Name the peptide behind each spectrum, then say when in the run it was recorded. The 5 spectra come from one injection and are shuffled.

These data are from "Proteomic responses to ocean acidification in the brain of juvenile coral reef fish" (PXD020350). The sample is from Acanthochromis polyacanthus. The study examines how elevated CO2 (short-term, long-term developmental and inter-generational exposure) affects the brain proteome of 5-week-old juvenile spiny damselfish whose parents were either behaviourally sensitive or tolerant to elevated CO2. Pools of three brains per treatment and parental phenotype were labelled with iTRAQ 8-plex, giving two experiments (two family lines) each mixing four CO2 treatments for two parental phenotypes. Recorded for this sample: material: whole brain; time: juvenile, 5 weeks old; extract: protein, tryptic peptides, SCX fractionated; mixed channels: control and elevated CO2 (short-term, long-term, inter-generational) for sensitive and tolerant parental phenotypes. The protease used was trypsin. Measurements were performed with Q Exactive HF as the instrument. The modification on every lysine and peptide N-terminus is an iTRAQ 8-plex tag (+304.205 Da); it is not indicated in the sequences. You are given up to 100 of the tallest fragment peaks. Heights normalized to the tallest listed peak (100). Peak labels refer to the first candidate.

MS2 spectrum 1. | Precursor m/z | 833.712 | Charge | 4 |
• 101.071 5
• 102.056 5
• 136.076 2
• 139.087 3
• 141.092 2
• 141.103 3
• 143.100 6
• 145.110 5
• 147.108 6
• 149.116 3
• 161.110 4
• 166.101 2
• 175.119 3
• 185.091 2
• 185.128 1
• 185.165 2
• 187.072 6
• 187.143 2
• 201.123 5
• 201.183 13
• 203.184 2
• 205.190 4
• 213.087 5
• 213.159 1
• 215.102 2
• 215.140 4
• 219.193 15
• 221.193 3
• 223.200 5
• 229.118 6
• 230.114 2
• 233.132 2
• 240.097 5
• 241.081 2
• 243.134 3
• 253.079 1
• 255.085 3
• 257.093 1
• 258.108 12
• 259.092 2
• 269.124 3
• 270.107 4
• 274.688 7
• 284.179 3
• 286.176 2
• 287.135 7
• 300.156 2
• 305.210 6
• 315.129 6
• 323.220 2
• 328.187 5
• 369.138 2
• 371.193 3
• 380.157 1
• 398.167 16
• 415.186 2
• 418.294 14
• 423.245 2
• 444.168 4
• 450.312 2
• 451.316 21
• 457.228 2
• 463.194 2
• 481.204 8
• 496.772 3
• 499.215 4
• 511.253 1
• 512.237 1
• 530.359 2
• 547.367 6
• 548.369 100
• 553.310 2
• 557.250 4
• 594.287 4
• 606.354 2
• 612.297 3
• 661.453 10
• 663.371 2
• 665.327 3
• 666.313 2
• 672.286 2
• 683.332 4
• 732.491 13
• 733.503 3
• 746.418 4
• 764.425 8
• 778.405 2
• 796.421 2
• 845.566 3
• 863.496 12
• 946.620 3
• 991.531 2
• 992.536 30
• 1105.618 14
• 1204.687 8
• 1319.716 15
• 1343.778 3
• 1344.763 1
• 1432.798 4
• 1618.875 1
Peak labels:
548.369  y2
992.536  b7
451.316  y1
398.167  int(PDGQ)
1319.716  b10
418.294  b1
1105.618  b8
732.491  y4
258.108  int(EQ)
863.496  b6
661.453  y3
1204.687  b9
764.425  b5
274.688  y2++
287.135  int(GQT)
187.072  int(GE)
315.129  int(GEQ)
305.210  intact tag
229.118  int(VE)
213.087  int(PD)
328.187  int(LVD)
240.097  int(EQ-H2O)
201.123  int(TV)
102.056  immonium E
101.071  immonium Q
215.140  int(TL)
444.168  int(GEQE)
499.215  int(PDGQT)
270.107  int(PDG)
746.418  b5-H2O
1432.798  b11
612.297  int(PDGQTL)
371.193  int(QEL)
1343.778  y10
845.566  y5
243.134  int(EL)
946.620  y6
269.124  int(GQT-H2O)
606.354  b3
215.102  int(VD)
530.359  y2-H2O
286.176  int(TLA)
185.091  int(PD-CO)
230.114  int(QT)
300.156  int(IGE)
187.143  int(TL-CO)
457.228  int(ELVD)
663.371  b4
185.165  int(LV-CO)
185.128  int(LA)
213.159  int(LV)
Leading candidate: LMGGTVELVDIGEQELPDGQTLALPK [very strong, 99%]
Eluted at 43.3 min

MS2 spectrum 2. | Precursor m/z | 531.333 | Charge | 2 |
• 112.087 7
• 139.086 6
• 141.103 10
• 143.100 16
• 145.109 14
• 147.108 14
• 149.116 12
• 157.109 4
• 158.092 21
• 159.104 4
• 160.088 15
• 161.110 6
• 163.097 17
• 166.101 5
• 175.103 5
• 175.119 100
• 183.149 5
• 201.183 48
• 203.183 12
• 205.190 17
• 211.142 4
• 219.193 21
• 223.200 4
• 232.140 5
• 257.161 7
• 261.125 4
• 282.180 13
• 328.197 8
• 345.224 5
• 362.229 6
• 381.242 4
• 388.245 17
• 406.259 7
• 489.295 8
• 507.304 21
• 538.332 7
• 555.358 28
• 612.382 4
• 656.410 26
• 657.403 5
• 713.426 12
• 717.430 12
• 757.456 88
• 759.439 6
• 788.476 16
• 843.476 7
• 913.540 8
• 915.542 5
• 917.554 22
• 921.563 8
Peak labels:
175.119  y1
555.358  y5
656.410  y6
158.092  y1-NH3
507.304  b2
788.476  b5
282.180  int(PIA)
489.295  b2-H2O
328.197  y3-NH3
257.161  y2-NH3
406.259  b1
112.087  immonium R-NH3
538.332  y5-NH3
345.224  y3
157.109  y1-H2O
Leading candidate: TTPIAVR [very strong, 99%]
Eluted at 14.1 min

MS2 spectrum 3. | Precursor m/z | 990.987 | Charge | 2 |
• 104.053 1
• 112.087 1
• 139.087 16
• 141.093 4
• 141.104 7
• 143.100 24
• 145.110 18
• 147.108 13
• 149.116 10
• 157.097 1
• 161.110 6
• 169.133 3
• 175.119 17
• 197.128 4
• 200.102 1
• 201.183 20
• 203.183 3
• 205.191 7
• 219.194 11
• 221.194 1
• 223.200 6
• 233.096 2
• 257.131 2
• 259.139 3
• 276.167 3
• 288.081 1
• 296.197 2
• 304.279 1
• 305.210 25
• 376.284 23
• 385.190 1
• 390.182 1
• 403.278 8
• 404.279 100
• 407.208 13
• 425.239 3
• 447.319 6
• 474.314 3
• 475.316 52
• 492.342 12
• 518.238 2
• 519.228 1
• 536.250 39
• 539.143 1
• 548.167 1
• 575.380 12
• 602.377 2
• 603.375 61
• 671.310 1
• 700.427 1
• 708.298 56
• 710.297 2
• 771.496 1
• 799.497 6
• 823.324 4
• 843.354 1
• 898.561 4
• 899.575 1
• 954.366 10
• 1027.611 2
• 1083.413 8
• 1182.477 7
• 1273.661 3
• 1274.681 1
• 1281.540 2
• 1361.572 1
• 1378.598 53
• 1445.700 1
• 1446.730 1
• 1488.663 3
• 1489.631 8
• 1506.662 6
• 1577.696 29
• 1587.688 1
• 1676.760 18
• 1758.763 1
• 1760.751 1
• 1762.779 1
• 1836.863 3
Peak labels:
404.279  b1
603.375  b3
708.298  y6
1378.598  y12
475.316  b2
536.250  y4
1577.696  y14
305.210  intact tag
376.284  a1
175.119  y1
407.208  y3
575.380  a3
954.366  y8
1083.413  y9
1489.631  y13-NH3
1182.477  y10
1506.662  y13
799.497  b5
447.319  a2
823.324  y7
898.561  b6
197.128  int(PV)
1488.663  y13-H2O
259.139  y2-NH3
425.239  int(PVVE)
1273.661  b9
276.167  y2
169.133  int(PV-CO)
296.197  int(PVV)
518.238  y4-H2O
1027.611  b7
1281.540  y11
233.096  int(MT)
671.310  int(PVVEMD)
1361.572  y12-NH3
112.087  immonium R-NH3
288.081  int(DGD)
700.427  b4
200.102  int(AQ)
390.182  y3-NH3
104.053  immonium M
519.228  y4-NH3
Leading candidate: VAQPVVEMDGDEMTR [very strong, 99%]
Eluted at 25.1 min

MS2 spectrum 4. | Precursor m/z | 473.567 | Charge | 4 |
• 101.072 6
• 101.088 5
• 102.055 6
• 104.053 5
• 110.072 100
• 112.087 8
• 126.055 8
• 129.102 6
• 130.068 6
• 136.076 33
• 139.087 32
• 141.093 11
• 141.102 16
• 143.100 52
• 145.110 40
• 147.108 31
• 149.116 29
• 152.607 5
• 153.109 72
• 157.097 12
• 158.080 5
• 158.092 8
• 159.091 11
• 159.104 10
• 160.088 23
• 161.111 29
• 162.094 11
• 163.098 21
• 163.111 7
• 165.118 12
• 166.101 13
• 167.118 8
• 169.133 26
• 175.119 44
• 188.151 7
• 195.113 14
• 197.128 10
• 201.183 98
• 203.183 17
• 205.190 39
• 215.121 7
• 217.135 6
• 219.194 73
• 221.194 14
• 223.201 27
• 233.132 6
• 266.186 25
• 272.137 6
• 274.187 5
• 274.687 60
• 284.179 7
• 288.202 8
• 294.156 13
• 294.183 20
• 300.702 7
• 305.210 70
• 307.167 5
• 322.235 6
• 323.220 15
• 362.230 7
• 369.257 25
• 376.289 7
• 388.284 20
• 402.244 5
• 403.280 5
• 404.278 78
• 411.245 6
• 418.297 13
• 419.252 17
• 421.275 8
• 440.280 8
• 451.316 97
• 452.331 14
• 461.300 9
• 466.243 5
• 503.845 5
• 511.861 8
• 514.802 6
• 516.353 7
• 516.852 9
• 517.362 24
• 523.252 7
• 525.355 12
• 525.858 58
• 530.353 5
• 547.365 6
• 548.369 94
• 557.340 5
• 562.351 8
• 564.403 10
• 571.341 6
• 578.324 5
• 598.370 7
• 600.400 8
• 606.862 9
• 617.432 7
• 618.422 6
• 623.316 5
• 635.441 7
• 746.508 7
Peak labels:
451.316  y1
548.369  y2
404.278  b1
305.210  intact tag
274.687  y2++
525.858  b4++
517.362  b2
516.852  b4-H2O++
421.275  y5++
600.400  b3-H2O
376.289  a1
Leading candidate: VITKPPVPK [very strong, 99%]
Eluted at 18.4 min

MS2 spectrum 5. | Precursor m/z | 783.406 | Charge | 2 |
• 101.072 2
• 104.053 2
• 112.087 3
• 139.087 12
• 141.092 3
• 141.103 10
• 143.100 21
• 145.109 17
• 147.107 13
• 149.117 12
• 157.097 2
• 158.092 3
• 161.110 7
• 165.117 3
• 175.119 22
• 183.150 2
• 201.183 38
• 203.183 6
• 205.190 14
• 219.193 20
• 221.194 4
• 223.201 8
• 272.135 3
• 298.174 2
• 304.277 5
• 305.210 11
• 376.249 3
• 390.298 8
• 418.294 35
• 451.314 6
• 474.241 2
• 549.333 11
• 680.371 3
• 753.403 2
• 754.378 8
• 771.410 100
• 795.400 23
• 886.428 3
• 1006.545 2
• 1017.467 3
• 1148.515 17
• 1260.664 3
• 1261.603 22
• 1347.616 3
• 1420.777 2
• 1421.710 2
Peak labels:
771.410  y7
418.294  b1
795.400  b4
175.119  y1
1148.515  y10
549.333  b2
305.210  intact tag
754.378  y7-NH3
390.298  a1
272.135  y2-NH3
680.371  b3
1017.467  y9
886.428  y8
112.087  immonium R-NH3
158.092  y1-NH3
104.053  immonium M
474.241  y4
753.403  y7-H2O
298.174  int(PLS)
101.072  immonium Q
Leading candidate: LMMDPLSGQNR [very strong, 99%]
Eluted at 27.8 min